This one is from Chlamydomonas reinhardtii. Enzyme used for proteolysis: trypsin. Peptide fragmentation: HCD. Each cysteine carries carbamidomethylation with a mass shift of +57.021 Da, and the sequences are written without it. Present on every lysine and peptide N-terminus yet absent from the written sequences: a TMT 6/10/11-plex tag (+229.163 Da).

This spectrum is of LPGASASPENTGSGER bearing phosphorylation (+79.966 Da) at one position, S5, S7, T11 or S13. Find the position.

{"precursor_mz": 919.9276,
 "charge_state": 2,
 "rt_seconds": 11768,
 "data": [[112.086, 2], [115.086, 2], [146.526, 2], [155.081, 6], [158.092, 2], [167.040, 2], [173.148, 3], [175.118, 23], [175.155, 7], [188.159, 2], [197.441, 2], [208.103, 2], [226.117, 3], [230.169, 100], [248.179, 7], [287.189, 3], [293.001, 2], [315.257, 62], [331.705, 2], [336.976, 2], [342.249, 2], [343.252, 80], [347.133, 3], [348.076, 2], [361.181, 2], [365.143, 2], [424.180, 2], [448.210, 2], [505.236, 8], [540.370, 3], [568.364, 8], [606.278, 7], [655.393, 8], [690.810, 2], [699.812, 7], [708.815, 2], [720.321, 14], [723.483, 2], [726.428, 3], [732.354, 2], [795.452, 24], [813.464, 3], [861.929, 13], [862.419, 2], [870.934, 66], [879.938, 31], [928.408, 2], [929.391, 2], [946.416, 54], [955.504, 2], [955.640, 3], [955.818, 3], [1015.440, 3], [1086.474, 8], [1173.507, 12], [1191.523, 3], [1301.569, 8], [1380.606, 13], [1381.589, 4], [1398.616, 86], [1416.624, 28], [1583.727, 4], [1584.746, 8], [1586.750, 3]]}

Supporting ion data: b5 at 655.393 and b6 at 726.428. Fit: S7, not S5. The modification must be on S7, not on T11, to fit y6 at 606.278, y7 at 720.321 and y9 at 946.416. Judged by y5 at 505.236, y7 at 720.321 and y9 at 946.416, the fit is to S7 and not to S13. Assigned site S7: LPGASAS(+79.97)PENTGSGER.

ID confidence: very high
Fragment ions:
230.169	tag ion
1398.616	y15-H3PO4
343.252	b1
870.934	parent-H3PO4(2+)
315.257	a1
946.416	y9
795.452	b7-H3PO4
175.118	y1
720.321	y7
1173.507	y12-H3PO4
655.393	b5
1086.474	y11-H3PO4
1301.569	y14-H3PO4
505.236	y5
568.364	b4
699.812	y15-H3PO4(2+)
606.278	y6
155.081	internal-PG
540.370	a4
226.117	internal-PGA
1015.440	y10-H3PO4
726.428	b6
929.391	y9-NH3
361.181	y3
928.408	y9-H2O
158.092	y1-NH3
448.210	y4
112.086	imm(R-NH3)